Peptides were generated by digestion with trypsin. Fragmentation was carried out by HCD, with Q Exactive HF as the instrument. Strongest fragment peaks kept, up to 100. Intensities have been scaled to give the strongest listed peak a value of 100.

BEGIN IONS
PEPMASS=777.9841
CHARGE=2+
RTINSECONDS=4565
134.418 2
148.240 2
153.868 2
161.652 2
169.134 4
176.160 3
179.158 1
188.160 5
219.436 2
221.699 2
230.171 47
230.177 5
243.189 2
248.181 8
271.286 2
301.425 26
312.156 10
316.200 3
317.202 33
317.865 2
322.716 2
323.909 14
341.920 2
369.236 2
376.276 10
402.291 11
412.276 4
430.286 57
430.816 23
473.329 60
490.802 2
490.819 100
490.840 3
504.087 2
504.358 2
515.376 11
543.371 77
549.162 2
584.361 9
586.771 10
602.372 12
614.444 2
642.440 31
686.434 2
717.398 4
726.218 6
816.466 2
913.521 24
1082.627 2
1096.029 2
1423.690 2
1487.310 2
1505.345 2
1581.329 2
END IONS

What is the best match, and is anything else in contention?
[TMT6plex]-SLLVPVDEPK[TMT6plex]
Confidence in the match: 0.99

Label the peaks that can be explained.
y1 376.276
y2 473.329
y3 602.372
y4 717.398
y5 816.466
y6 913.521
b1 317.202
b2 430.286
b3 543.371
b4 642.440
b8 1082.627
y3-H2O 584.361
b2-H2O 412.276
a2 402.291
a3 515.376
a4 614.444
int. PVD 312.156
tag ion 230.171